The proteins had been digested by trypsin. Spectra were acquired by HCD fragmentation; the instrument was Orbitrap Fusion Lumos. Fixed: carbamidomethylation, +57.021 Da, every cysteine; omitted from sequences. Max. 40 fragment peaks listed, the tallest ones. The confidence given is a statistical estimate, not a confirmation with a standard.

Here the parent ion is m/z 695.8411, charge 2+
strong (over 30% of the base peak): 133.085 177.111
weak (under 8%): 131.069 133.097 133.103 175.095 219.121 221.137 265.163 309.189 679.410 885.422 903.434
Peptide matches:
1. DVFVHFSAIQGNG [60%]
Observed mass: 1389.668 Da
Ion assignments: 885.422 b_8-H2O, 903.434 b_8